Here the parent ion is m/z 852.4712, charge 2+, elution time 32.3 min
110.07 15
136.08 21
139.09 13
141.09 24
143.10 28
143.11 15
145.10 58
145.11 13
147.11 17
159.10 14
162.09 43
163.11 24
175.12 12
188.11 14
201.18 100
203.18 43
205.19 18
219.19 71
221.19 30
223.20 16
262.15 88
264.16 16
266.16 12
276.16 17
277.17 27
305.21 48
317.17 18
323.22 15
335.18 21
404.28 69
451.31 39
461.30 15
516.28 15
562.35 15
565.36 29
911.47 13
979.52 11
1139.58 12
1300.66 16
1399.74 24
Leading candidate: (+304.21)-VGTYGELDNK(+304.21)
Probability: 0.99
Mods: an iTRAQ 8-plex tag on the N-terminus and an iTRAQ 8-plex tag on K10
Monoisotopic mass: 1702.9351 Da
Explained intensity: 26%
Backbone bonds with an ion: 7 of 9
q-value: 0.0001
Source protein: Dihydropyrimidine dehydrogenase [NADP(+)] (C7M84_010710, A0A3R7MVW4)
Protein positions: 943-952
Observed mass: 1702.928 Da
Specificity: one end was not made by the enzyme
Residues the ladder does not order: G5-E6, L7-D8
Peaks accounted for:
ion	m/z
y1	451.31
y2	565.36
y6	979.52
y9	1300.66
b1	404.28
b2	461.30
b3	562.35
b6	911.47
b8	1139.58
immonium Y	136.08
intact tag	305.21

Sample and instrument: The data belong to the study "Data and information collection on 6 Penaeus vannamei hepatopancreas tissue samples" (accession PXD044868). The sample comes from Penaeus vannamei. The sample: material: hepatopancreas; treatment: white spot syndrome virus infection; time: 12 h post infection. Protease used: trypsin. The instrument used was Q Exactive HF.